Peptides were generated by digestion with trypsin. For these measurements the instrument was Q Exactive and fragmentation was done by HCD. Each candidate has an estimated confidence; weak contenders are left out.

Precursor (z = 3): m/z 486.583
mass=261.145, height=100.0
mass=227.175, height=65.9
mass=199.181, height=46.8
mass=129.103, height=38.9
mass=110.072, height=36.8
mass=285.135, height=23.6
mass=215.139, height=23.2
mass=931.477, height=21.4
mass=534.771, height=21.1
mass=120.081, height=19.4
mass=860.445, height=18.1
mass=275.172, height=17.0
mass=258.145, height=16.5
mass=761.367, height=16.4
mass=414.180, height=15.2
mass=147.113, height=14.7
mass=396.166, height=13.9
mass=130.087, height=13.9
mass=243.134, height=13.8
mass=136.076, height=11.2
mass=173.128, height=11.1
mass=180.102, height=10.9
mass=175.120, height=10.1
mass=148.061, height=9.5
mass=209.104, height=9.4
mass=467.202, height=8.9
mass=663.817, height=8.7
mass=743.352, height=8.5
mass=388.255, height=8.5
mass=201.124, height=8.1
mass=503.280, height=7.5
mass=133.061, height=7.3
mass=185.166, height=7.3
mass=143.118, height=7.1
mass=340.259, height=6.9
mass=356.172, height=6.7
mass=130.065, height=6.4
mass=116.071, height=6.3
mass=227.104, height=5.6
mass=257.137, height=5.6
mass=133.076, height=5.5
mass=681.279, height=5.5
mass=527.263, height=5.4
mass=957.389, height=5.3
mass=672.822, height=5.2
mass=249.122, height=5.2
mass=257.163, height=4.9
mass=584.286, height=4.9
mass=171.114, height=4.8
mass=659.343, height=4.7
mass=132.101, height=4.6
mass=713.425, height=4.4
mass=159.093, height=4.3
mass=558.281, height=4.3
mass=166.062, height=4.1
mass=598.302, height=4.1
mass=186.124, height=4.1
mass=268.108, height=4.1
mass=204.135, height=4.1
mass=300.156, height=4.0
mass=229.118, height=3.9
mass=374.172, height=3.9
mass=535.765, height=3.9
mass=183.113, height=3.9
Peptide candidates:
  IEFHAVEEDLQK | firm, 99%
Modified residues: none; Calculated mass: 1456.7198 Da; Explained intensity: 45%; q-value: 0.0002
What each peak is: 147.113 -> y1, 275.172 -> y2, 388.255 -> y3, 503.280 -> y4, 761.367 -> y6, 860.445 -> y7, 931.477 -> y8, 534.771 -> y9++, 672.822 -> y11++, 243.134 -> b2, 527.263 -> b4, 598.302 -> b5, 129.103 -> y1-H2O, 130.087 -> y1-NH3, 257.163 -> y2-H2O, 258.145 -> y2-NH3, 743.352 -> y6-H2O, 663.817 -> y11-H2O++, 215.139 -> a2, 300.156 -> internal-AVE, 356.172 -> internal-FHA, 396.166 -> internal-EFH-H2O, 414.180 -> internal-EFH, 110.072 -> imm. H, 120.081 -> imm. F